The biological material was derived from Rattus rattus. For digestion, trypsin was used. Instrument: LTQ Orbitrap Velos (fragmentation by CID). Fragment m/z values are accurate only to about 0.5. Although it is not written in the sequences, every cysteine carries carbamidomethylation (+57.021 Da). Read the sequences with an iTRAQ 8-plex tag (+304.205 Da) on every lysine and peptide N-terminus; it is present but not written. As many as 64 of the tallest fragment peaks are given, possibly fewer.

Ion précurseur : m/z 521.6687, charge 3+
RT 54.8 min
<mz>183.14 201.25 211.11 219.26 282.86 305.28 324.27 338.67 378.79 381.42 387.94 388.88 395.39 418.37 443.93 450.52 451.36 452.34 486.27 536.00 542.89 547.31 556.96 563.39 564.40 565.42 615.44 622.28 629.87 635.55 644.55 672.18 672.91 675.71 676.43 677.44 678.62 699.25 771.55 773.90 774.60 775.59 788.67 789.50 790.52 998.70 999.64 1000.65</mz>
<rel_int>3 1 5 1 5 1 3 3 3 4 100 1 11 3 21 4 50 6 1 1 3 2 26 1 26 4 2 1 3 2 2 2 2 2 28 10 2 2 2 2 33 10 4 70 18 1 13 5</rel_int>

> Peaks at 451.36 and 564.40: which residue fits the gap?
A residue mass of 113.08, that of leucine or isoleucine (L/I), matches the observed gap of 113.04.

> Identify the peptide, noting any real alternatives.
1) LEEIPLIK (99%)

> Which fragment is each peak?
y2²⁺ (282.86), y4-H2O²⁺ (378.79), y4²⁺ (387.94), b4²⁺ (395.39), b1 (418.37), b5²⁺ (443.93), y1 (451.36), y1 13C (452.34), b7²⁺ (556.96), y2 (564.40), y2 13C (565.42), b3 (676.43), b4-H2O (771.55), y4 (774.60), y4 13C (775.59), b4 (789.50), b4 13C (790.52), b6 (999.64), b6 13C (1000.65)

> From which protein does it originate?
Eukaryotic translation initiation factor 3 subunit A (Eif3a, Q1JU68, Rattus norvegicus), residues 704 to 711.